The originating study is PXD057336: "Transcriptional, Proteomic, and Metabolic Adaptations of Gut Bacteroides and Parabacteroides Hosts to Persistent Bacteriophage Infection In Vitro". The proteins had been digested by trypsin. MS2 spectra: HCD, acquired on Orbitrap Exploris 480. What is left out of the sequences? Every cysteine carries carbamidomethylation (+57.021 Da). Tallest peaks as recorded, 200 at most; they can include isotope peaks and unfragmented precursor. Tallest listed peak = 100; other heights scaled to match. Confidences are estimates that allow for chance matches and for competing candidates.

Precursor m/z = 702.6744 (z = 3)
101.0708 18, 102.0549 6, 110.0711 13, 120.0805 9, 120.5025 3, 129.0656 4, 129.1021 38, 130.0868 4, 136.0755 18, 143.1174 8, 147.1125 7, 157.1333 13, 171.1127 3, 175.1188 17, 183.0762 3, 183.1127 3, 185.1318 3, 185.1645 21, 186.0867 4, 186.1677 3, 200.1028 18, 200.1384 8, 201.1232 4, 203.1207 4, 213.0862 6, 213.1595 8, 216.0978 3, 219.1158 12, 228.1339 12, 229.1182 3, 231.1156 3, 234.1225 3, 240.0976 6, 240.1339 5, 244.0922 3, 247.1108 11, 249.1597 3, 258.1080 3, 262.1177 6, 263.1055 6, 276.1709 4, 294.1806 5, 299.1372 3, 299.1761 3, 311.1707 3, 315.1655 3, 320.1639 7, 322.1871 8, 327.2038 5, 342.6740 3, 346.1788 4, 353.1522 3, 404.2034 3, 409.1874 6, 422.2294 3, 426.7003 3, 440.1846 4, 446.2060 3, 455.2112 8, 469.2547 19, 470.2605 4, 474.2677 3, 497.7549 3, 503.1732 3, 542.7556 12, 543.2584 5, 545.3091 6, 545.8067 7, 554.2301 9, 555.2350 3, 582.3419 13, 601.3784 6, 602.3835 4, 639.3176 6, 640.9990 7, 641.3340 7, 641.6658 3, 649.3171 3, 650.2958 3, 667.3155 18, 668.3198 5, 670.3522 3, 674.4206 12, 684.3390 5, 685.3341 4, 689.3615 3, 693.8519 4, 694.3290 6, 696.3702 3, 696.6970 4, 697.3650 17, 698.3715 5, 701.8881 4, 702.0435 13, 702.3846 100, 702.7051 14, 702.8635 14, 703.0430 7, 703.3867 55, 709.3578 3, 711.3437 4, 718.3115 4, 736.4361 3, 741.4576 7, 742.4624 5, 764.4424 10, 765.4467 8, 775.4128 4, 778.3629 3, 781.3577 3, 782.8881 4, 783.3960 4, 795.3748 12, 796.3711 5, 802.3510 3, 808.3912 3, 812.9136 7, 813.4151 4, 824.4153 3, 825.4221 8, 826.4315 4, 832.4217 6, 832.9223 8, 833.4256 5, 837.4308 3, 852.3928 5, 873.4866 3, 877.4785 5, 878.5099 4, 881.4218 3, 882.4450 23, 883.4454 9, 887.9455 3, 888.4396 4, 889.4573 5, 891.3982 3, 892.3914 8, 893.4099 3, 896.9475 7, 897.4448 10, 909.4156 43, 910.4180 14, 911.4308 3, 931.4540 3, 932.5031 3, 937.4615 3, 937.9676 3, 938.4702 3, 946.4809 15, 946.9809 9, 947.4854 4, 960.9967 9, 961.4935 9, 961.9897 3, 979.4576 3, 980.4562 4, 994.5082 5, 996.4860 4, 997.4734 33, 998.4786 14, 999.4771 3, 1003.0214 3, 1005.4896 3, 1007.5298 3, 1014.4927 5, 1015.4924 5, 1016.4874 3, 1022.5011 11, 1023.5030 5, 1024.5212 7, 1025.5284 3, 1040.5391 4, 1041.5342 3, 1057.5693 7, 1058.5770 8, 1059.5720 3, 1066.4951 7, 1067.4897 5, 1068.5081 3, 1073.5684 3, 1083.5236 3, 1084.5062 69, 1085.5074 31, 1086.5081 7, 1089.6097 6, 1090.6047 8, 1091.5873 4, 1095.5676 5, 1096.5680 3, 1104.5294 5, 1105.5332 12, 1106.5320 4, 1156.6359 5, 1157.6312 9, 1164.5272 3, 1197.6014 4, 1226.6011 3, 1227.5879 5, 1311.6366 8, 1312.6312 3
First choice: TNHSGGIQGGISNGQDIFFR isolated at M+1 (confidence 90%)
Elemental formula: C90H137N29O30
Calculated monoisotopic mass: 2104.0086 Da
Measured neutral mass: 2105.001 Da (M+1 peak)
What each peak is:
Imm-Q: 101.0708
Imm-H: 110.0711
Imm-F: 120.0805
y1: 175.1188
b2: 216.0978
internal GGI: 228.1339
internal ISN: 315.1655
y2: 322.1871
b3: 353.1522
b9 2+: 426.7003
b4: 440.1846
b10-H2O 2+: 446.2060
b10 2+: 455.2112
y3: 469.2547
y3 M+1: 470.2605
b6: 554.2301
b6 M+1: 555.2350
y4: 582.3419
a7: 639.3176
b7: 667.3155
b7 M+1: 668.3198
y5: 697.3650
y5 M+1: 698.3715
y13-NH3 2+: 711.3437
b8: 795.3748
b8 M+1: 796.3711
y6-NH3: 808.3912
y16-H2O 2+: 824.4153
y6: 825.4221
y6 M+1: 826.4315
b9: 852.3928
a10: 881.4218
y7: 882.4450
y7 M+1: 883.4454
b10-H2O: 891.3982
b10-NH3: 892.3914
b10: 909.4156
b10 M+1: 910.4180
y8-NH3: 979.4576
y8-NH3 M+1: 980.4562
a11: 994.5082
y8: 996.4860
b11: 1022.5011
b11 M+1: 1023.5030
y9-NH3: 1066.4951
y9-NH3 M+1: 1067.4897
y9: 1083.5236
Likely co-fragmented peptide: VINLDKDSEPDIYNAIKR (3+), giving b2 213.1595, b3 327.2038, y5 601.3784, y6 764.4424, y9 1089.6097